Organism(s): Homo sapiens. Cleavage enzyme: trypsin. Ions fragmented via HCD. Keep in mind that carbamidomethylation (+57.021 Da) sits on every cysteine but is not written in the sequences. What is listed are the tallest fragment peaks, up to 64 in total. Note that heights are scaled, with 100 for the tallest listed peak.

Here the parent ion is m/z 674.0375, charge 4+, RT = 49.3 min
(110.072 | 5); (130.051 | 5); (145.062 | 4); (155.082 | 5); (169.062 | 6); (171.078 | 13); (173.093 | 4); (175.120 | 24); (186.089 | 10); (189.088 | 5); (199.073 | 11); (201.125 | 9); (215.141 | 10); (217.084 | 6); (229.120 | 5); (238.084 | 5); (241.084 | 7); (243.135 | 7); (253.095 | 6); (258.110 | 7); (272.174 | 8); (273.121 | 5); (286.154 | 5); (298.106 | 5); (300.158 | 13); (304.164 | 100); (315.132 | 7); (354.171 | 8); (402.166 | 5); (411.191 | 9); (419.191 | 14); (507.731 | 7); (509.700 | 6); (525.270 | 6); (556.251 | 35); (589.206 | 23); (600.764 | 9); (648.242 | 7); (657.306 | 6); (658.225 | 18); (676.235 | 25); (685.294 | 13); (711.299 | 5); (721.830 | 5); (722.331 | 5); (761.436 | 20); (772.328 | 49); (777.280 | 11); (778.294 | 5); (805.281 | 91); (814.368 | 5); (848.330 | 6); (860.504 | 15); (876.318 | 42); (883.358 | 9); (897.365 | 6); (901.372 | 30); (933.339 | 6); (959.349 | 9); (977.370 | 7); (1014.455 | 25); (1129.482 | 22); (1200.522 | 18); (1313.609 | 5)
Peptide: RSWCSEATSGQELADLESEHDER selected as M+1, 80% or RSWCSEATSGQ(deam)ELADLESEHDER, 5%
Deamidation and a 13C precursor both add about 1 Da.
Protein match: Zinc finger protein 692 (ZNF692, Q9BU19)
Location: 145-167
Precursor neutral mass: 2692.121 Da (M+1 peak)
What each peak is for the first candidate: 110.072 (immonium H), 145.062 (internal-SG), 155.082 (internal-AT-H2O), 171.078 (internal-TS-H2O), 173.093 (internal-AT), 175.120 (y1), 186.089 (y4+++), 189.088 (internal-TS), 199.073 (internal-SE-H2O), 201.125 (internal-DL-CO), 215.141 (internal-EL-CO), 217.084 (internal-SE), 229.120 (internal-DL), 243.135 (internal-EL), 253.095 (internal-HD), 258.110 (internal-QE), 273.121 (internal-SGQ), 286.154 (y2-H2O), 300.158 (internal-LAD), 304.164 (y2), 315.132 (internal-GQE), 402.166 (y3-NH3), 419.191 (y3), 507.731 (y8++), 556.251 (y4), 600.764 (y10++), 657.306 (y11++), 685.294 (y5), 721.830 (y12++), 722.331 (y12++ isotope), 772.328 (y6), 814.368 (y14++), 883.358 (y7-H2O), 901.372 (y7), 1014.455 (y8), 1129.482 (y9), 1200.522 (y10), 1313.609 (y11)